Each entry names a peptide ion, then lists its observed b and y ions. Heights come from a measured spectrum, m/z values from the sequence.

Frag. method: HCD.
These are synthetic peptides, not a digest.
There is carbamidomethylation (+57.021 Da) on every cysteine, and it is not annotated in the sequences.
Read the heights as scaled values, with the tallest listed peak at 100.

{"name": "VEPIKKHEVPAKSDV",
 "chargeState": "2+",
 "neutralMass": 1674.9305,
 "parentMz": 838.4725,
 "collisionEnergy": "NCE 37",
 "ions": [[229.12,57,"b2"],[326.17,24,"b3"],[448.24,50,"y4"],[616.33,100,"y6"],[695.45,17,"b6"],[715.40,21,"y7"],[724.42,28,"y13++"],[832.50,80,"b7"],[961.55,19,"b8"],[981.50,26,"y9"],[1060.61,33,"b9"],[1109.59,13,"y10"],[1447.83,14,"y13"]]}

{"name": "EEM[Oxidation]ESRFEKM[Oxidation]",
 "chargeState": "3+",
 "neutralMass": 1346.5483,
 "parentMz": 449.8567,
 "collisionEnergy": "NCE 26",
 "ions": [[166.05,16,"y1"],[259.09,2,"b2"],[285.63,1,"y4++"],[294.15,4,"y2"],[363.68,15,"y5++"],[406.13,1,"b3"],[407.20,79,"y6++"],[423.19,47,"y3"],[471.72,100,"y7++"],[545.24,79,"y8++"],[570.26,8,"y4"],[591.76,5,"b9++"],[609.76,12,"y9++"],[813.39,1,"y6"]]}

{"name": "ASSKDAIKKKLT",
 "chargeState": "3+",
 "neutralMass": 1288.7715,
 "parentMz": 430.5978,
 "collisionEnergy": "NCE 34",
 "ions": [[120.07,100,"y1"],[159.08,58,"b2"],[233.15,30,"y2"],[245.17,1,"y4++"],[280.64,2,"b6++"],[309.22,18,"y5++"],[361.24,43,"y3"],[365.76,8,"y6++"],[374.20,9,"b4"],[458.79,25,"y8++"],[465.27,3,"b9++"],[489.23,58,"b5"],[489.34,54,"y4"],[522.84,45,"y9++"],[529.32,14,"b10++"],[560.27,40,"b6"],[566.36,82,"y10++"],[585.86,16,"b11++"],[609.87,81,"y11++"],[617.43,57,"y5"],[673.35,9,"b7"],[730.52,9,"y6"],[801.56,14,"y7"],[916.58,23,"y8"],[929.54,3,"b9"]]}

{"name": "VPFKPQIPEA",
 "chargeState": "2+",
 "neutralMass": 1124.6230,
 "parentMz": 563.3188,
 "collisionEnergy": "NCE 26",
 "ions": [[197.13,9,"b2"],[219.10,2,"y2"],[316.15,100,"y3"],[344.20,3,"b3"],[405.75,3,"b7++"],[429.23,3,"y4"],[454.27,7,"b8++"],[472.29,6,"b4"],[513.78,97,"y9++"],[518.79,13,"b9++"],[654.35,8,"y6"],[697.40,5,"b6"],[810.49,86,"b7"],[929.51,23,"y8"],[1026.56,11,"y9"],[1036.58,2,"b9"]]}

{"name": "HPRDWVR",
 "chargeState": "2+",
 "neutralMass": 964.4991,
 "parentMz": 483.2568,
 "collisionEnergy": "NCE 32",
 "ions": [[175.12,100,"y1"],[235.12,13,"b2"],[414.73,60,"y6++"],[460.27,62,"y3"],[506.25,50,"b4"],[791.39,19,"b6"]]}

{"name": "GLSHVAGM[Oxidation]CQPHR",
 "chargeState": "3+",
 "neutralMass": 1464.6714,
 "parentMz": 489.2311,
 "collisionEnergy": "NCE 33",
 "ions": [[171.11,9,"b2"],[175.12,29,"y1"],[205.12,10,"y3++"],[258.14,2,"b3"],[312.18,8,"y2"],[349.16,3,"y5++"],[385.19,8,"b8++"],[395.20,10,"b4"],[409.23,100,"y3"],[465.20,2,"b9++"],[486.71,11,"y8++"],[494.27,9,"b5"],[529.23,1,"b10++"],[536.24,7,"y9++"],[537.29,9,"y4"],[604.77,3,"y10++"],[622.33,15,"b7"],[648.29,6,"y11++"],[697.32,14,"y5"],[769.37,12,"b8"],[901.38,4,"y7"],[929.40,4,"b9"],[972.41,5,"y8"],[1057.46,1,"b10"],[1071.48,1,"y9"]]}